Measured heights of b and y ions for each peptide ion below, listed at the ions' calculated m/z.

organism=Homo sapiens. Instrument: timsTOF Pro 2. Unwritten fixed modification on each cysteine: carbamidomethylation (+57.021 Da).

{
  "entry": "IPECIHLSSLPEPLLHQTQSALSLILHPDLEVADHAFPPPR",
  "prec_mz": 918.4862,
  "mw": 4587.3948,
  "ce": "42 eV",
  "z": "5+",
  "Mz": [962.507, 1389.747, 466.277, 849.423, 688.848, 684.383, 504.257, 475.742, 918.987, 780.894, 1037.508, 821.442, 1150.593, 618.312],
  "h": [100, 100, 99, 91, 86, 79, 74, 69, 68, 66, 56, 34, 17, 8],
  "ion": ["y17^2+", "b25^2+", "y4", "y15^2+", "b12^2+", "y6", "y9^2+", "b8^2+", "b16^2+", "y14^2+", "b9", "y7", "b10", "y11^2+"]
}

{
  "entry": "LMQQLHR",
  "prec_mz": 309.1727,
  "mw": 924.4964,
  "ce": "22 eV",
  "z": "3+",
  "Mz": [406.713, 425.262, 312.178, 681.379, 553.320],
  "h": [100, 75, 59, 47, 39],
  "ion": ["y6^2+", "y3", "y2", "y5", "y4"]
}

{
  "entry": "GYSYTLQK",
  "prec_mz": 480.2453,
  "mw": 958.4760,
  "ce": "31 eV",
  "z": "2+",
  "Mz": [739.398, 652.366, 275.171, 489.303, 388.255, 902.462],
  "h": [100, 76, 66, 57, 47, 17],
  "ion": ["y6", "y5", "y2", "y4", "y3", "y7"]
}

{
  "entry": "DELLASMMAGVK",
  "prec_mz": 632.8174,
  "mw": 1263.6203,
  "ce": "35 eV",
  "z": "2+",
  "Mz": [358.161, 245.077, 891.395, 907.474, 1118.522, 794.390, 629.314, 723.353],
  "h": [100, 57, 51, 51, 46, 44, 34, 24],
  "ion": ["b3", "b2", "b8", "y9", "b11", "y8", "b6", "y7"]
}